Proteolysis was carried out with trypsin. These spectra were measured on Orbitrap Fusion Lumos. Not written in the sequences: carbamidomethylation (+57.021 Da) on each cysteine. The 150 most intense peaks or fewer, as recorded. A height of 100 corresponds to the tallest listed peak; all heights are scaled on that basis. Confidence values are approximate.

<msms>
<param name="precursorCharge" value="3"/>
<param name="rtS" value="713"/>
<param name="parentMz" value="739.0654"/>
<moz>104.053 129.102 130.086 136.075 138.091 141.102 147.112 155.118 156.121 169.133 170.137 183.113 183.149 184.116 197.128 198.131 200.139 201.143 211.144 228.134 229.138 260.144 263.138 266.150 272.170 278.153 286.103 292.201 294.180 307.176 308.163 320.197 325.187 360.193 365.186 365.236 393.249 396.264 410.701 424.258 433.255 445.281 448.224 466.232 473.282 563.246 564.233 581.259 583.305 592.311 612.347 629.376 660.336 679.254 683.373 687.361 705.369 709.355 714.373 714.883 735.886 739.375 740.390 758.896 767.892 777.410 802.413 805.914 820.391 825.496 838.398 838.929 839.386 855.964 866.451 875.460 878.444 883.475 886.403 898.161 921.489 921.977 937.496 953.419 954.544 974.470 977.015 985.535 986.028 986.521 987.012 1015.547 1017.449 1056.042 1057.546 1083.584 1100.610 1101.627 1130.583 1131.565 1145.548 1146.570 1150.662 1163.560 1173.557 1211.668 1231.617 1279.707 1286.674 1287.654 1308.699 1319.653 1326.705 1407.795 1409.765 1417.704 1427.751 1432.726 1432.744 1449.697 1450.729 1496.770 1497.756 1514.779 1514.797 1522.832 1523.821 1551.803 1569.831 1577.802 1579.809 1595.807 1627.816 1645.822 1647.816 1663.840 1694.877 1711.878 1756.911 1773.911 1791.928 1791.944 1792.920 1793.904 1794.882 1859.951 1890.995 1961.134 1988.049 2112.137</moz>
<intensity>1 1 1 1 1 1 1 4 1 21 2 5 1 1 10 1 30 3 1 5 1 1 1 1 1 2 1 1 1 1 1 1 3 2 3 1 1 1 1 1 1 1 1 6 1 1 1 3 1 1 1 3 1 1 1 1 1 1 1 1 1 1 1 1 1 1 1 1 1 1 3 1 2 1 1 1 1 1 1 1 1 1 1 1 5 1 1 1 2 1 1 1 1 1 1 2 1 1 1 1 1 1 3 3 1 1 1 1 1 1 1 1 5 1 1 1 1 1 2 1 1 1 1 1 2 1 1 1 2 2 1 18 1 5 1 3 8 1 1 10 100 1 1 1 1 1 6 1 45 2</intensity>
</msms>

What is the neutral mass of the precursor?
2214.174 Da. Working: subtract the proton mass 1.00728 from the m/z, then multiply by 3.

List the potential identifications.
{"NLPVPVYLRPLDEKDTSMK": "near certain"}

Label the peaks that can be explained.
[(147.112, "y1"), (278.153, "y2"), (365.186, "y3"), (466.232, "y4"), (581.259, "y5"), (709.355, "y6"), (838.398, "y7"), (953.419, "y8"), (1163.560, "y10"), (1319.653, "y11"), (660.336, "y11²⁺"), (1432.744, "y12"), (1595.807, "y13"), (1694.877, "y14"), (1791.928, "y15"), (1890.995, "y16"), (1988.049, "y17"), (228.134, "b2"), (325.187, "b3"), (424.258, "b4"), (129.102, "y1-H2O"), (130.086, "y1-NH3"), (260.144, "y2-H2O"), (448.224, "y4-H2O"), (563.246, "y5-H2O"), (564.233, "y5-NH3"), (820.391, "y7-H2O"), (410.701, "y7-H2O²⁺"), (1145.548, "y10-H2O"), (1577.802, "y13-H2O"), (838.929, "y14-H2O²⁺"), (1773.911, "y15-H2O"), (937.496, "y16-NH3²⁺"), (307.176, "b3-H2O"), (308.163, "b3-NH3"), (200.139, "a2"), (169.133, "int PV-CO"), (183.149, "int LP-CO"), (197.128, "int PV"), (211.144, "int LP"), (263.138, "int VY"), (294.180, "int PVP"), (360.193, "int PVY"), (393.249, "int PVPV"), (433.255, "int YLR"), (583.305, "int PLDEK"), (629.376, "int PVYLR"), (104.053, "imm(M)"), (136.075, "imm(Y)"), (170.137, "int PV-CO 13C"), (198.131, "int PV 13C"), (201.143, "a2 13C"), (229.138, "b2 13C"), (1792.920, "y15 13C")]

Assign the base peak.
The annotation at m/z 1791.928 is y15, which stands for the last 15 residues (PVYLRPLDEKDTSMK), charge 1+.

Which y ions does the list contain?
y1, y2, y3, y4, y5, y6, y7, y8, y10, y11, y12, y13, y14, y15, y16 and y17.

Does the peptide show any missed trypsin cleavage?
1 skipped, after K14.

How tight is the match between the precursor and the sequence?
Error in ppm: +1.1 (calculated m/z 739.0646).